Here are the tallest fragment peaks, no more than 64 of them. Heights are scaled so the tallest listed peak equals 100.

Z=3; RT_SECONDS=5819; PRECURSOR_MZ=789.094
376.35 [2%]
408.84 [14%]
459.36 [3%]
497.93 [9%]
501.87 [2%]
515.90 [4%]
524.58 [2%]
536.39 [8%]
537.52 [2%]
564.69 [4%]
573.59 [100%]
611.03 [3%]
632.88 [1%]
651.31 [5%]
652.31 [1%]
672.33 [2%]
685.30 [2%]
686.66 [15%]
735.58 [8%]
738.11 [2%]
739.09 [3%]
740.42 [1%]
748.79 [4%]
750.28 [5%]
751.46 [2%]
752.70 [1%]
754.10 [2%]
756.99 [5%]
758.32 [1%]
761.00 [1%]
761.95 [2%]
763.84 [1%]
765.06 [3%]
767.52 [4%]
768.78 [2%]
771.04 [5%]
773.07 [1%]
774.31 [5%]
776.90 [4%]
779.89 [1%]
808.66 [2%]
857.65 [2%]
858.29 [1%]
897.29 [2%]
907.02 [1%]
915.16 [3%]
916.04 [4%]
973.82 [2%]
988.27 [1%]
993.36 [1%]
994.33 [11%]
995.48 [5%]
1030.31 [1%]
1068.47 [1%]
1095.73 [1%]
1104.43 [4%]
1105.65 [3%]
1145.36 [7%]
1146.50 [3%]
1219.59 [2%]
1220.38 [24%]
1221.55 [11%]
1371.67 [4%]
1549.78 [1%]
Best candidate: (+229.16)-K(+229.16)NDTLDPEPFVDC(+57.02)K(+229.16)
P(correct): 99%
Chemical formula: C96[13C]12H172N21[15N]3O32S | Intensity explained: 69% | Backbone bonds with an ion: 8 of 13 | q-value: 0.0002 | Organism: Homo sapiens | Neutral mass: 2364.260 Da | Residues whose order the peaks leave open: K1-D3, P7-E8, P9-F10, C13-K14
Identified fragments: 573.59: b6++; 1220.38: y8; 686.66: b8++; 408.84: b3++; 1221.55: y8 isotope; 994.33: y6; 497.93: y6++; 536.39: y2; 1145.36: b6; 651.31: y3; 750.28: y4; 1371.67: b8; 515.90: b5++; 611.03: y8++; 459.36: b4++; 1146.50: b6 isotope; 537.52: y2 isotope; 808.66: b10++; 751.46: y4 isotope; 652.31: y3 isotope

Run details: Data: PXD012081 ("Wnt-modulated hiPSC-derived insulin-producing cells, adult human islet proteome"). Organism of origin: Homo sapiens. For digestion, trypsin was used. Acquisition: CID on Orbitrap Fusion. Fragment tolerance: 0.5 m/z.